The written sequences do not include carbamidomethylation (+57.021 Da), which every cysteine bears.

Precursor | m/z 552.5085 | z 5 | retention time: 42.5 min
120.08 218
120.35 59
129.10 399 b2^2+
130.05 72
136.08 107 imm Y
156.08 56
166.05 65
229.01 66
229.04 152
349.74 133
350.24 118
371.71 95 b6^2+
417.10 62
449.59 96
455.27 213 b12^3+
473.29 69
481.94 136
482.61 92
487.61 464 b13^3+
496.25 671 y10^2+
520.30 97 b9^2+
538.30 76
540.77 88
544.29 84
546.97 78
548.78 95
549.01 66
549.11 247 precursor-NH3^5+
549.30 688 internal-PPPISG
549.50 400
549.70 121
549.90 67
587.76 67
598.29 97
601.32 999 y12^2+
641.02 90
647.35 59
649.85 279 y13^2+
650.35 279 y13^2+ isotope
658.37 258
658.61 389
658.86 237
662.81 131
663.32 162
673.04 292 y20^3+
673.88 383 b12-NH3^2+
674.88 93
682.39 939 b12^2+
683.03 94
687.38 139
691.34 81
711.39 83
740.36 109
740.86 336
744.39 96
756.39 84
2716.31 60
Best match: KKREEAPSLRPAPPPISGGGYRARPA
Conf.: 90%
Modifications: none; Mass error: -3.2 ppm; Explained intensity: 55%; Backbone bonds with an ion: 7 of 25; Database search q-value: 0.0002; Order not fixed by the main ion series: R3-A6, P7-L9, R10-A12, P15-I16, S17-A26

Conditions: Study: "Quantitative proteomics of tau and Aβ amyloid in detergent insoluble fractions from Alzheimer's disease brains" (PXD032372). This one is from Homo sapiens. Sarkosyl-insoluble pellets from frontal cortex of Alzheimer's disease brains were analysed by quantitative proteomics to measure amyloid-beta and tau peptides and their modifications. All runs are from AD brains; there is no control group. Sample details: material: frontal cortex; clinical group: Alzheimer's disease. Digestion: Lys-N. How were the spectra acquired? On Orbitrap Eclipse, using HCD.